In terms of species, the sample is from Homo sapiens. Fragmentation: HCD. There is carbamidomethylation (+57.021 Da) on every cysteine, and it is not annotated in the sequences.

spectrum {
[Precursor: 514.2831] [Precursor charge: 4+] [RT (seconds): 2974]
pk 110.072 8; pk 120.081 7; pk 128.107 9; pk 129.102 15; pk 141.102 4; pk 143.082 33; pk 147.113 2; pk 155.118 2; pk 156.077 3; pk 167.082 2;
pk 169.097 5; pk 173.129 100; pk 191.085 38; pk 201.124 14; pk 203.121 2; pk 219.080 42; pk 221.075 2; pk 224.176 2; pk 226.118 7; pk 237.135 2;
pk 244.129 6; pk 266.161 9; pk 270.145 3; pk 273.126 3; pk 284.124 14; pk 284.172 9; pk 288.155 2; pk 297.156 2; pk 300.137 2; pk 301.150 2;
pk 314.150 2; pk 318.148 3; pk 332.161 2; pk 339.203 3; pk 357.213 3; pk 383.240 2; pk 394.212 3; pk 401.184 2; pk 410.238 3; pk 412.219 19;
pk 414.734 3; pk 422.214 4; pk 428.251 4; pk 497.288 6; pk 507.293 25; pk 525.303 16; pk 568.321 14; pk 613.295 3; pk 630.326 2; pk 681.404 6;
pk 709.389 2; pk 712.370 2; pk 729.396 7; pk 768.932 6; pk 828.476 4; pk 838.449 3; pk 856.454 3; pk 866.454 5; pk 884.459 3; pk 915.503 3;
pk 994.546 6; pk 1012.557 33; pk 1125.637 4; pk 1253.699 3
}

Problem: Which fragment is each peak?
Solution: y1 at 147.113, y2 at 284.172, y3 at 383.240, y4 at 497.288, y5 at 568.321, y6 at 681.404, y7 at 828.476, y8 at 915.503, y9 at 1012.557, y10 at 1125.637, y14++ at 768.932, b2 at 201.124, b3 at 288.155, y1-H2O at 129.102, y2-H2O at 266.161, y9-H2O at 994.546, b3-H2O at 270.145, b4-H2O at 401.184, a2 at 173.129, int. PA-CO at 141.102, int. PA at 169.097, int. SM-CO at 191.085, int. SM at 219.080, int. VH at 237.135, int. DK at 244.129, int. PAD at 284.124, int. VSM-H2O at 300.137, int. PSF-H2O at 314.150, int. VSM at 318.148, int. PSF at 332.161, int. DKL at 357.213, int. PADK at 412.219, int. ANVH at 422.214, int. ADKL at 428.251, int. PADKL at 525.303, int. PSFLAN at 630.326, imm(H) at 110.072, imm(F) at 120.081

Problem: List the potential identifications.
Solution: TVSMVPADKLPSFLANVHK - confident, 99%

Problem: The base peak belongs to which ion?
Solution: m/z 173.129: a2, the first 2 residues (TV), charge 1+, minus CO.

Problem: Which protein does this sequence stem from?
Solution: N-acetylgalactosamine kinase (GALK2, Q01415), residues 408 to 426.

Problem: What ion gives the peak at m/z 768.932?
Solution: The peak at m/z 768.932 is y14++: the last 14 residues (PADKLPSFLANVHK), charge 2+.